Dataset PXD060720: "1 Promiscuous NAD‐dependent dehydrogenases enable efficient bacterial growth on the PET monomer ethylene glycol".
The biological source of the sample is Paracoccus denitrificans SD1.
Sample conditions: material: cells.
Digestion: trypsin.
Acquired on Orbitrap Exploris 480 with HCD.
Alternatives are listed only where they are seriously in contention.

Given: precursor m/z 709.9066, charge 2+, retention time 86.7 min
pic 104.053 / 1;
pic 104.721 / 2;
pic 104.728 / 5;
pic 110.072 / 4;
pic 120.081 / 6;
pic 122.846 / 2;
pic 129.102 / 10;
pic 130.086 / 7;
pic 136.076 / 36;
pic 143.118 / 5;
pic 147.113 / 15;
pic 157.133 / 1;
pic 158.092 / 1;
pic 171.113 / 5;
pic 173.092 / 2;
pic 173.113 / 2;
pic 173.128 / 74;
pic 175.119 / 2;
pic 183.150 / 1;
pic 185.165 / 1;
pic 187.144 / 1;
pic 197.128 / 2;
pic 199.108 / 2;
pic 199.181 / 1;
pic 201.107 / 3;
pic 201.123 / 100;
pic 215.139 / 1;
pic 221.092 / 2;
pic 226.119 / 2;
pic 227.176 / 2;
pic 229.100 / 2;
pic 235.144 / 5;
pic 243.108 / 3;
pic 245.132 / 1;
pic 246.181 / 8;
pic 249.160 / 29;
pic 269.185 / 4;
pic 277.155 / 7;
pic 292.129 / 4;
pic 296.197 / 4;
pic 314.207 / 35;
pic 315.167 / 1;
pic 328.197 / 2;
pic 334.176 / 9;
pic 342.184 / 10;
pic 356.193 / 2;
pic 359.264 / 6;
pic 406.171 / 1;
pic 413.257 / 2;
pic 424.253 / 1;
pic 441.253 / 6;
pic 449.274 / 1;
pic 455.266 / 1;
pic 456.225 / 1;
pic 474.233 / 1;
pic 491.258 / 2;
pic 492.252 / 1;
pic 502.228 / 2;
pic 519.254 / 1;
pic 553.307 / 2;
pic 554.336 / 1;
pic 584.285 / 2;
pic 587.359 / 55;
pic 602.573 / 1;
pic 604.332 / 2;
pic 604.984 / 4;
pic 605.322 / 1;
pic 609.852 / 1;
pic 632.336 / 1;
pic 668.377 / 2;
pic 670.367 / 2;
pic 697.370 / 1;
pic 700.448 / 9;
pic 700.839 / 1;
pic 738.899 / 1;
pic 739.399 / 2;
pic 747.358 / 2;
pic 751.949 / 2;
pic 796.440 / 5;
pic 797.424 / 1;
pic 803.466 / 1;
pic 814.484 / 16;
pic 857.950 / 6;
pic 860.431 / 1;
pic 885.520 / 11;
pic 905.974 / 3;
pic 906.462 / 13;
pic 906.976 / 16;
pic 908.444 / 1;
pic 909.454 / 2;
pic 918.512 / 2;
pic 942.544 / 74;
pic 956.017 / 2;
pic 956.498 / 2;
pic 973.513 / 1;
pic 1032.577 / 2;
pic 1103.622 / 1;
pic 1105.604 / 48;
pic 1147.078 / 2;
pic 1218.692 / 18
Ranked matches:
#1 SILYGANLPMLVK, probability 99%
Modified residues: none | Elemental formula: C66H111N15O17S | Calculated mass: 1417.8003 Da | Intensity explained: 79% | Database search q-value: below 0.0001 | Protein: PTS system fructose subfamily IIA component (Pden_2849, A1B5Y9) | Location: 86-98 | Precursor neutral mass: 1417.799 Da | Residues whose order the peaks leave open: S1-I2, P9-M10
Assigned peaks:
M immonium	104.05
y1-H2O	129.10
y1-NH3	130.09
Y immonium	136.08
y1	147.11
a2	173.13
int IL-CO	199.18
int PM-CO	201.11
b2	201.12
int YG	221.09
int IL	227.18
int PM	229.10
int GAN	243.11
int ML	245.13
y2	246.18
int LY-CO	249.16
int LY	277.16
int YGA	292.13
b3-H2O	296.20
b3	314.21
int LYG	334.18
int LPM	342.18
int GANL	356.19
y3	359.26
int YGAN	406.17
int PMLV	441.25
int LPML	455.27
int NLPM	456.23
y10++	553.31
y5	587.36
y11++	609.85
y6	700.45
y7	814.48
y8	885.52
y9	942.54
y10	1105.60
y11	1218.69